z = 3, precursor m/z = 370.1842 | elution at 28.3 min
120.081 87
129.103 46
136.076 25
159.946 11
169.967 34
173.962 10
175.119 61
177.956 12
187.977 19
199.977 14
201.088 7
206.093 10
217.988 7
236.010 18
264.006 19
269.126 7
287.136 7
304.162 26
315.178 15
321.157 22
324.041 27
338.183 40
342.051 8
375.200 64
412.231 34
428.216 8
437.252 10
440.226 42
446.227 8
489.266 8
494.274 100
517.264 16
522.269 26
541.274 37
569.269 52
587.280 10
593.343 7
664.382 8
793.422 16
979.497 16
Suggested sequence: ETRAEFAER (confidence 99%)
Elemental formula: C46H73N15O17 | Share of listed intensity explained: 39% | Backbone bonds with an ion: 5 of 8 | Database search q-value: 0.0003 | Precursor neutral mass: 1107.531 Da | Order not shown by the fragments: T2-E5
Peaks accounted for: 120.081 is immonium F | 175.119 is y1 | 287.136 is y2-NH3 | 304.162 is y2 | 375.200 is y3 | 440.226 is b4-H2O | 522.269 is y4 | 569.269 is b5-H2O | 587.280 is b5 | 979.497 is y8
Probably mixed in: TSKEAVGVYR, 3+, precursor 370.54. Ions: 338.183 is y2 | 437.252 is y3 | 446.227 is b4 | 494.274 is y4 | 517.264 is b5 | 593.343 is y5 | 664.382 is y6 | 793.422 is y7

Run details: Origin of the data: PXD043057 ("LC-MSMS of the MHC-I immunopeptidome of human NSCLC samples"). The sample was prepared from Homo sapiens. The sample: material: lung tumor tissue; clinical group: non-small cell lung carcinoma; extract: MHC class I immunoprecipitation (W6/32), eluted peptides. Protease: none. MS/MS acquired on orbitrap.